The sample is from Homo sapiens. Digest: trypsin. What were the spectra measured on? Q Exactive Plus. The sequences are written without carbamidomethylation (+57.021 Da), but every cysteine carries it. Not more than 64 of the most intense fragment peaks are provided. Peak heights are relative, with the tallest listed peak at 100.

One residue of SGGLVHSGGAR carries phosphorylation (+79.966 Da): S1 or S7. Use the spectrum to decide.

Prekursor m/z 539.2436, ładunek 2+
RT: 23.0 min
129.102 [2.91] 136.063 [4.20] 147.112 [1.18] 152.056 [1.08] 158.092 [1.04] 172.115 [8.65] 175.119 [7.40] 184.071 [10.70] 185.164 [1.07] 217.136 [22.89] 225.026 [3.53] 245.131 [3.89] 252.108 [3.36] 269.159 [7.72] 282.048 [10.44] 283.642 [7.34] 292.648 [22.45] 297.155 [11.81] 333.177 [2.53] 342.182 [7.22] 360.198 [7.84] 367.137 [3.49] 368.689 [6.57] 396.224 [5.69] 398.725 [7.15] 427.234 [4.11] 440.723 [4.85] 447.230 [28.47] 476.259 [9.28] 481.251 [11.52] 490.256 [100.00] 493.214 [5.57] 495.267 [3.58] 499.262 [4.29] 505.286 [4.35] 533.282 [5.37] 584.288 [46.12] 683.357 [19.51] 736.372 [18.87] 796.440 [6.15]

The site of modification is S1; the peptide is S(ph)GGLVHSGGAR. S1 fits y6++ at 292.648, y5 at 447.230 and y6 at 584.288; the alternative, S7, fails to.

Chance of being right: 0.99
Peak assignments:
mz,ion
158.092,y1-NH3
175.119,y1
184.071,b3-H3PO4
225.026,b2
282.048,b3
283.642,y6-H2O++
292.648,y6++
297.155,b4-H3PO4
333.177,y7-H2O++
342.182,y7++
360.198,y4
396.224,b5-H3PO4
398.725,y8++
427.234,y9++
447.230,y5
490.256,p-H3PO4++
533.282,b6-H3PO4
584.288,y6
683.357,y7
796.440,y8